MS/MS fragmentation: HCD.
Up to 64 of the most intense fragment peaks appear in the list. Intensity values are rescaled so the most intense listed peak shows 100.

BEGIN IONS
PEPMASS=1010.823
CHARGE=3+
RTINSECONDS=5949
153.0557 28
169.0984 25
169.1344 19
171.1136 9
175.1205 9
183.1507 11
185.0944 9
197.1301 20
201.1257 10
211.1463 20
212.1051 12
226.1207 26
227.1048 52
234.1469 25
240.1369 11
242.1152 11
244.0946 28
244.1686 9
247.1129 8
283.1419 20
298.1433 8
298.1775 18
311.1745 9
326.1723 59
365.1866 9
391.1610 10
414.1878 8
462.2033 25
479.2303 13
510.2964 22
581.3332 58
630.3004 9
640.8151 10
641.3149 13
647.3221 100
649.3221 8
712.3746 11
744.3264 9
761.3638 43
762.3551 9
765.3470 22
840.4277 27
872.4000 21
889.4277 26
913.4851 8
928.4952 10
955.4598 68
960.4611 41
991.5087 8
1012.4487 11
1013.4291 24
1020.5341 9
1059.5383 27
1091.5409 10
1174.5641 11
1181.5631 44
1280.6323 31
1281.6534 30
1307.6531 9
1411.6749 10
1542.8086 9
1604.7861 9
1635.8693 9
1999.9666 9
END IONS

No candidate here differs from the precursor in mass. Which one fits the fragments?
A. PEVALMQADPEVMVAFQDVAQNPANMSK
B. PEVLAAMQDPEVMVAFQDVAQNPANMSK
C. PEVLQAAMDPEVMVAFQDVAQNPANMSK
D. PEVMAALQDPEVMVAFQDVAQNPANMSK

B, peptide PEVLAAMQDPEVMVAFQDVAQNPANMSK. In terms of matched b and y ions, the counts are 17 for A, 19 for B, 16 for C and 17 for D.

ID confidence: 99%
Labelled peaks: {"internal-PA": 169.0984, "internal-VA": 171.1136, "internal-NP": 212.1051, "b(2)+": 227.1048, "y(2)+": 234.1469, "internal-QD": 244.0946, "internal-NPA": 283.1419, "a(3)+": 298.1775, "b(3)+": 326.1723, "y(3)+": 365.1866, "internal-FQD": 391.1610, "y(4)-NH3+": 462.2033, "y(4)+": 479.2303, "b(5)+": 510.2964, "b(6)+": 581.3332, "y(6)-NH3+": 630.3004, "y(6)+": 647.3221, "b(7)+": 712.3746, "y(7)+": 761.3638, "b(8)+": 840.4277, "y(8)-NH3+": 872.4000, "y(8)+": 889.4277, "b(9)+": 955.4598, "y(9)+": 960.4611, "y(10)+": 1059.5383, "y(11)+": 1174.5641, "b(11)+": 1181.5631, "b(12)+": 1280.6323, "b(13)+": 1411.6749}